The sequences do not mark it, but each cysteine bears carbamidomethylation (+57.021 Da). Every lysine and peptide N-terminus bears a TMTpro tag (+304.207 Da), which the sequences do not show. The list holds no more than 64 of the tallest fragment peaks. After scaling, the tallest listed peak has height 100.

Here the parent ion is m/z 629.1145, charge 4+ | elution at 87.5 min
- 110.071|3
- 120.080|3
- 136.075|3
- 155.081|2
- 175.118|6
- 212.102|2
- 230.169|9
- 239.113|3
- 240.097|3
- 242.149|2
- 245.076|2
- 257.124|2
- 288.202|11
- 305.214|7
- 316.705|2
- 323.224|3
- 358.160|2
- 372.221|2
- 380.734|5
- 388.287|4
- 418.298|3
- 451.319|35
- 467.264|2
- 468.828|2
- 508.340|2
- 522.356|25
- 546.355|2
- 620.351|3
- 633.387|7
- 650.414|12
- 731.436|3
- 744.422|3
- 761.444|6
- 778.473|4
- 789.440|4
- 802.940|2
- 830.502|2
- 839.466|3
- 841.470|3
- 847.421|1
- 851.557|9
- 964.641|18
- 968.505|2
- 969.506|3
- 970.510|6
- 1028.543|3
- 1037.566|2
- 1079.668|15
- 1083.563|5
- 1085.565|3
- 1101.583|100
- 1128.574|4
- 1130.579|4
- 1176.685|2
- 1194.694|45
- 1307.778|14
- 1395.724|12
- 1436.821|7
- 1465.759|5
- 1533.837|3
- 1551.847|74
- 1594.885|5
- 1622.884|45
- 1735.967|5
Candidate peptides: {"NKLN(deam)DLEDALQQAK": 0.99}
Modifications: deamidation on N4 | Formula: C91[13C]21H188N22[15N]6O35 | Error: -1.2 ppm | Explained intensity: 59% | Bond coverage: 12 of 13 | From protein: Keratin, type II cytoskeletal 1 (KRT1, P04264) | Measured neutral mass: 2512.429 Da | Order not shown by the fragments: N1-K2
Explained peaks:
m/z 451.32: y1
m/z 522.36: y2
m/z 650.41: y3
m/z 778.47: y4
m/z 851.56: b2
m/z 964.64: b3
m/z 1079.67: b4
m/z 1194.69: b5
m/z 1307.78: b6
m/z 1436.82: b7
m/z 1551.85: b8
m/z 1622.88: b9
m/z 1735.97: b10
m/z 633.39: y3-NH3
m/z 761.44: y4-NH3
m/z 1176.69: b5-H2O
m/z 1533.84: b8-H2O
m/z 802.94: b9-H2O++
m/z 1594.89: a9
m/z 242.15: int. LQ
m/z 245.08: int. ED
m/z 257.12: int. QQ
m/z 358.16: int. DLE
m/z 305.21: cleaved tag

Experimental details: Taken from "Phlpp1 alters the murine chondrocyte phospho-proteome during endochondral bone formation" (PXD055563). The sample was sourced from Mus musculus. Experimental condition: material: chondrocytes; extract: total protein (unenriched); fraction: 03. The protease used was trypsin. The data come from Orbitrap Fusion Lumos.